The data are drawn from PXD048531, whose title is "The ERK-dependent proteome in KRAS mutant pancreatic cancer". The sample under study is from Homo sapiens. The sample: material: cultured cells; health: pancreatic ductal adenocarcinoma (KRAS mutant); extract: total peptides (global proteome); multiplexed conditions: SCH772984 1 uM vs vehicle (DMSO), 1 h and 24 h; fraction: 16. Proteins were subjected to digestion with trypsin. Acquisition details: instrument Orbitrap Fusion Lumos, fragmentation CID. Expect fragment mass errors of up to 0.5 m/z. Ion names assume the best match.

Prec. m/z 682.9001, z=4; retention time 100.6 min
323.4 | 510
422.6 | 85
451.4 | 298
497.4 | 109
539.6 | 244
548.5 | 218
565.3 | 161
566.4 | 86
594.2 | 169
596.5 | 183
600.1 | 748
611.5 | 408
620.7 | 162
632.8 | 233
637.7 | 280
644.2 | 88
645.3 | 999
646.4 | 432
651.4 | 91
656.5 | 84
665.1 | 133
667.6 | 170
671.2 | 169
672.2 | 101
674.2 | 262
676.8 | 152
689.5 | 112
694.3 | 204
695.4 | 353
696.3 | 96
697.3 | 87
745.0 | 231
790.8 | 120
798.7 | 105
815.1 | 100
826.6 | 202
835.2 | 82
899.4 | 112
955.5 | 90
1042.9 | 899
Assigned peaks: {"451.4": "y1", "548.5": "y2", "645.3": "y3", "323.4": "y3 2+", "539.6": "y4 2+", "815.1": "y13 3+", "497.4": "b4", "565.3": "b7 2+", "826.6": "b11 2+", "1042.9": "b12 2+", "695.4": "b12 3+", "745.0": "b10 2+ or y11 3+", "646.4": "y3 13C"}
Best match: (+42.01)-MLPLSIK(+304.21)DDEYK(+304.21)PPK(+304.21)
Reliability: high
Chemical formula: C107[13C]21H209N21[15N]6O34S; Monoisotopic mass: 2727.5703 Da; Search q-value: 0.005; Protein's organism: Homo sapiens; Neutral mass: 2727.571 Da; Order taken from the database: M1-L2, P3-L4, S5-K7, D8-Y11